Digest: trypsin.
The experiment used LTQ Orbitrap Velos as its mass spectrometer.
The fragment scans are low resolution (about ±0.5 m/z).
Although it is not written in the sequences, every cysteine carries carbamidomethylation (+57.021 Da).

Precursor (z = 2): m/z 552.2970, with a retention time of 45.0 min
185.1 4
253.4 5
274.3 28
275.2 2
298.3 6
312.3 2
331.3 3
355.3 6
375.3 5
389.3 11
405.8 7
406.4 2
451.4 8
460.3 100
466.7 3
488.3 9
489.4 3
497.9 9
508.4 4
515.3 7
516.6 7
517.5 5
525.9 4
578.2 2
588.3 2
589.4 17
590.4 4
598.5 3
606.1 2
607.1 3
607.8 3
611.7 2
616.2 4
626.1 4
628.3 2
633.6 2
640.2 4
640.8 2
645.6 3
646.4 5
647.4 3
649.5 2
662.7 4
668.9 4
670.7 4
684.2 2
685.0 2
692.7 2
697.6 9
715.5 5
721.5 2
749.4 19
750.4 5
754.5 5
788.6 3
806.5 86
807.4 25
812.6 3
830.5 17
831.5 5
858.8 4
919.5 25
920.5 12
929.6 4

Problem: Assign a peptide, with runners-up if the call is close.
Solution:
  ALIGCTVDVR (prob. 99%)

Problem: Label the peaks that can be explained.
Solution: [(274.3, "y2"), (298.3, "b3"), (355.3, "b4"), (389.3, "y3"), (451.4, "y8-H2O++"), (460.3, "y8++"), (488.3, "y4"), (489.4, "y4 iso1"), (515.3, "b5"), (588.3, "a6"), (589.4, "y5"), (590.4, "y5 iso1"), (715.5, "b7"), (749.4, "y6"), (750.4, "y6 iso1"), (806.5, "y7"), (807.4, "y7 iso1"), (830.5, "b8"), (831.5, "b8 iso1"), (919.5, "y8"), (920.5, "y8 iso1"), (929.6, "b9")]

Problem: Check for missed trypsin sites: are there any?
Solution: The peptide contains none.